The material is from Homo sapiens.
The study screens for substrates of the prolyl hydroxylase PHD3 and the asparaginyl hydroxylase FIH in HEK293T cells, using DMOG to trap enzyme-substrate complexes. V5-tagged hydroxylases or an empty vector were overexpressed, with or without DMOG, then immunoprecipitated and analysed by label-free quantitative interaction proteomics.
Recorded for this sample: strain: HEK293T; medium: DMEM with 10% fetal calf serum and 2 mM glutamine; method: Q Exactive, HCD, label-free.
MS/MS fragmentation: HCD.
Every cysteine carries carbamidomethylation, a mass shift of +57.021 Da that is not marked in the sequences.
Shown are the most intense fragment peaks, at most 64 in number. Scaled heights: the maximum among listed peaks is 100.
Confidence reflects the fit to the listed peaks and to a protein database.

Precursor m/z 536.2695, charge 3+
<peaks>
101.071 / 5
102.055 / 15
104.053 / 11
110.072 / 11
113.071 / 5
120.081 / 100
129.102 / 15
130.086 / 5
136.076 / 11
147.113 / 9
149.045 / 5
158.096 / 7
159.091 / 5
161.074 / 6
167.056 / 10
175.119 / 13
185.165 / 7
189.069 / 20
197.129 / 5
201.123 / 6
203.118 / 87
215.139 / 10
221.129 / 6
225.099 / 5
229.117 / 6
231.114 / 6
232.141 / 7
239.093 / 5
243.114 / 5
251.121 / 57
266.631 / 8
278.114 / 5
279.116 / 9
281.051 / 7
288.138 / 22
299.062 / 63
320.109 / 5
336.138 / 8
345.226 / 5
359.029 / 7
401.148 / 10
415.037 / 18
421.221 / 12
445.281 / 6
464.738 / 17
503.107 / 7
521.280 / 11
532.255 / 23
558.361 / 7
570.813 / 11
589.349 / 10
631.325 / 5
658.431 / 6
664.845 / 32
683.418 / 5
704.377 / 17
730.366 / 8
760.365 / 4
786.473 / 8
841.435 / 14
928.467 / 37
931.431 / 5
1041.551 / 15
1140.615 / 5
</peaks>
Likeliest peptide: FMGMVISHDMLLGR
Conf.: very high
Alternative assignments: none
Calculated monoisotopic mass: 1605.7830 Da; Share of listed intensity explained: 54%; Cleavages seen: 12 of 13; Protein's organism: Homo sapiens
Labelled peaks: 175.119 (y1), 232.141 (y2), 345.226 (y3), 589.349 (y5), 704.377 (y6), 841.435 (y7), 421.221 (y7 2+), 928.467 (y8), 464.738 (y8 2+), 1041.551 (y9), 521.280 (y9 2+), 1140.615 (y10), 570.813 (y10 2+), 664.845 (y12 2+), 730.366 (y13 2+), 279.116 (b2), 336.138 (b3), 251.121 (a2), 161.074 (int(MG-CO)), 189.069 (int(MG)), 201.123 (int(IS)), 225.099 (int(SH)), 231.114 (int(MV)), 288.138 (int(GMV)), 320.109 (int(MGM)), 104.053 (immonium M), 110.072 (immonium H), 120.081 (immonium F)